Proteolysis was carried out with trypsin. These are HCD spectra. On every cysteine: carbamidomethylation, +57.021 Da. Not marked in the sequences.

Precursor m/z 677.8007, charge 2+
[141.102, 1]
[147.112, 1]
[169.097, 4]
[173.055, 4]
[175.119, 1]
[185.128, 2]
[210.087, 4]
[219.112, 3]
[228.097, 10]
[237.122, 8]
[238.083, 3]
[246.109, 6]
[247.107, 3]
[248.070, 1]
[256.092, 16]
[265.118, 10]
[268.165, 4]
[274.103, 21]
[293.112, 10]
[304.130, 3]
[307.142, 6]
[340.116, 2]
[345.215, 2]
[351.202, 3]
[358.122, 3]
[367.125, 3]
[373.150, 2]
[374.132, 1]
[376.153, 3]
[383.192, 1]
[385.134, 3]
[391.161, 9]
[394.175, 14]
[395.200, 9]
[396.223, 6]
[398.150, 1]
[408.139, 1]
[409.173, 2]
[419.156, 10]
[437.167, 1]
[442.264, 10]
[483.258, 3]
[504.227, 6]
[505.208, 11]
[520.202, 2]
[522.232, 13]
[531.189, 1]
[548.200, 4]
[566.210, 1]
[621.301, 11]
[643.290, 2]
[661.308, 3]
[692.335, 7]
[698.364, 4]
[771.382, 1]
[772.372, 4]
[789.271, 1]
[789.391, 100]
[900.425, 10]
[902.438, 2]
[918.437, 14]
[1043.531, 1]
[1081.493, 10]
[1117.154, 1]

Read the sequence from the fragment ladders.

The 2+ precursor ion, m/z 677.8007, has neutral mass 1353.587 Da.

For the y series, read from the C-terminus and start from water plus a proton (19.018):
y1 147.112: +128.094 = K
y2 307.142: +160.030 = C(+57.02)
y3 394.175: +87.033 = S
y4 522.232: +128.057 = Q
y5 621.301: +99.069 = V
y6 692.335: +71.034 = A
y7 789.391: +97.056 = P
y8 918.437: +129.046 = E
y9 1081.493: +163.056 = Y
Subtracting the last y ion from MH+: 273.10 = a gap consistent with C(+57.02) + L/I, or S + W

The b series is read from the N-terminus and starts from a proton (1.007):
b2 173.055: +172.048 = a gap consistent with D + G
b3 274.103: +101.048 = T
b4 437.167: +163.064 = Y
b5 566.210: +129.043 = E

These singly charged ions give only part of the sequence: <gap 172.048>TYEPAVQSCK.

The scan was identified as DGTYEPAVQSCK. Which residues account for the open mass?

- DG: calculated 172.048, observed 172.048
Calculated mass 1353.587 Da; observed 1353.587 Da.

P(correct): 0.99
What each peak is: 147.112: y1 +K, 307.142: y2 +C, 394.175: y3 +S, 522.232: y4 +Q, 621.301: y5 +V, 692.335: y6 +A, 789.391: y7 +P, 395.200: y7^2, 918.437: y8 +E, 1081.493: y9 +Y, 173.055: b2 +DG, 274.103: b3 +T, 437.167: b4 +Y, 566.210: b5 +E, 504.227: y4-H2O, 505.208: y4-NH3, 771.382: y7-H2O, 772.372: y7-NH3, 900.425: y8-H2O, 256.092: b3-H2O, 419.156: b4-H2O, 548.200: b5-H2O, 246.109: a3, 409.173: a4, 141.102: int(PA-CO), 169.097: int(PA), 237.122: int(TY-CO), 247.107: int(TY-H2O), 248.070: int(SC), 265.118: int(TY), 268.165: int(PAV), 293.112: int(YE), 396.223: int(PAVQ), 483.258: int(PAVQS)